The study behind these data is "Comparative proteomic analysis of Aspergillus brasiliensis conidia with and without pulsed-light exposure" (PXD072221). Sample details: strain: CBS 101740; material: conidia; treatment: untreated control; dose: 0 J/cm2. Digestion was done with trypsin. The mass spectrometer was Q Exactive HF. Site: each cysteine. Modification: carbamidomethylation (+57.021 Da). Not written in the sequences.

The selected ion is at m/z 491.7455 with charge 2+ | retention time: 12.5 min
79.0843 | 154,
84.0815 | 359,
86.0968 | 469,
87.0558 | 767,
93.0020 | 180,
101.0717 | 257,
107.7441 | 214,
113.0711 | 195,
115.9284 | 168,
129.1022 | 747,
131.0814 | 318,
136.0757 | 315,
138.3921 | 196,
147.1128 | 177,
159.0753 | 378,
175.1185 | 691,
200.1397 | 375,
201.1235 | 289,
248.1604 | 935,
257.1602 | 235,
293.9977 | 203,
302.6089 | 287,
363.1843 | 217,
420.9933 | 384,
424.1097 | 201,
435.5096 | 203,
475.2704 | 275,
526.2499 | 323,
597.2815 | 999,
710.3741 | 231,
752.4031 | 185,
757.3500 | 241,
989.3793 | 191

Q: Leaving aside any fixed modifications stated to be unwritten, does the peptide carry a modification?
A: The answer is no.

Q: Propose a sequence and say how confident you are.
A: ASNIAYDTK, 99%

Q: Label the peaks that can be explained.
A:
immonium K-NH3	84.0815
immonium L/I	86.0968
immonium N	87.0558
y1-H2O	129.1022
a2	131.0814
immonium Y	136.0757
y1	147.1128
b2	159.0753
y2	248.1604
y3	363.1843
y4	526.2499
y5	597.2815
y6	710.3741

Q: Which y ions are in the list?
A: y1, y2, y3, y4, y5 and y6.

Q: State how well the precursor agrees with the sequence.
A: The m/z calculates to 491.7456, so the error is -0.3 ppm.

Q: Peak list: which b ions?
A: b2.

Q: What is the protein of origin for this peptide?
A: Aminopeptidase (ASPBRDRAFT_45582, A0A1L9UCC8), residues 170 to 178.